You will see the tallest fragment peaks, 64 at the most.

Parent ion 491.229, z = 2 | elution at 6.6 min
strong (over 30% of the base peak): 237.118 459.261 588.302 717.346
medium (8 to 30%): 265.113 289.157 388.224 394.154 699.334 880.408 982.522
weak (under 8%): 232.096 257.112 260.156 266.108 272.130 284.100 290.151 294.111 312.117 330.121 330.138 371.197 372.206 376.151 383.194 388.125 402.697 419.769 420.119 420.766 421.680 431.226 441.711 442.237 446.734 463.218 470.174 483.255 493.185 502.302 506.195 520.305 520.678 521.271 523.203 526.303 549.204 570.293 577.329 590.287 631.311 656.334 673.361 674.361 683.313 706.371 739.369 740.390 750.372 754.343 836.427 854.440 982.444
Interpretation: TYEEAVGGR 0.99
Molecular formula: C41H64N12O16
Bond coverage: 6 of 8
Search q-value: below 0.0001
Residues whose order the peaks leave open: G7-R9
Fragment annotation:
289.16,y3
388.22,y4
459.26,y5
588.30,y6
717.35,y7
880.41,y8
265.11,b2
394.15,b3
523.20,b4
272.13,y3-NH3
371.20,y4-NH3
442.24,y5-NH3
570.29,y6-H2O
699.33,y7-H2O
376.15,b3-H2O
237.12,a2
493.19,int YEEA

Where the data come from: The digestion used trypsin.